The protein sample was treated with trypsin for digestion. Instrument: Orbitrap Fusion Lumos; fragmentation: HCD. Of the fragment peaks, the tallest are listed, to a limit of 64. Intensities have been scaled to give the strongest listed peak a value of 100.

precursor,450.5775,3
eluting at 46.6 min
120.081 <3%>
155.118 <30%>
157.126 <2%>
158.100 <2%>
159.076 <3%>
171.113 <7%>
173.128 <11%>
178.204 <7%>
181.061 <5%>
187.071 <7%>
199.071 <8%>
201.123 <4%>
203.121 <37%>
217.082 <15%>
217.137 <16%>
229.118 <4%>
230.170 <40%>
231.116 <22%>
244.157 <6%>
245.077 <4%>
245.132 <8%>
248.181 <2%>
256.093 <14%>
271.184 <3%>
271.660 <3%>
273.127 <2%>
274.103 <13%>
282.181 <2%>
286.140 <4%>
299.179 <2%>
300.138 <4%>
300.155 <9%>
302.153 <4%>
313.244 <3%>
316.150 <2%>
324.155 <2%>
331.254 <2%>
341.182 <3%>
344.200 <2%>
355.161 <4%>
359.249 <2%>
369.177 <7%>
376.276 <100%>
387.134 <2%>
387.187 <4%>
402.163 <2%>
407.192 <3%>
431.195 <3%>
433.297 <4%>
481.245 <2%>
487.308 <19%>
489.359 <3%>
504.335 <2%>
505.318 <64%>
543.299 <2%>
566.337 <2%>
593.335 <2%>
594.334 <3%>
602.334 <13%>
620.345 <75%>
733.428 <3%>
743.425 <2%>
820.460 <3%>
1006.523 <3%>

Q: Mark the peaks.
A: 376.276 y(1), 505.318 y(2), 620.345 y(3), 733.428 y(4), 820.460 y(5), 1006.523 y(7), 231.116 b(2), 344.200 b(3), 359.249 y(1)-NH3, 487.308 y(2)-H2O, 244.157 y(2)-H2O++, 602.334 y(3)-H2O, 203.121 a(2), 159.076 GE-CO internal, 171.113 IG internal, 173.128 SI-CO internal, 187.071 GE internal, 199.071 ES-H2O internal, 201.123 SI internal, 217.082 ES internal, 217.137 MI-CO internal, 229.118 ID internal, 245.077 DE internal, 245.132 MI internal, 256.093 GES-H2O internal, 274.103 GES internal, 300.155 IGE internal, 302.153 MIG internal, 316.150 SID internal, 387.187 IGES internal, 431.195 MIGE internal, 230.170 cleaved tag

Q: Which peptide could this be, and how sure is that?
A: VMIGESIDEK(tmt)
Match confidence: 99%

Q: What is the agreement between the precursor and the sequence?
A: Theoretical m/z 450.5776; mass error -0.3 ppm.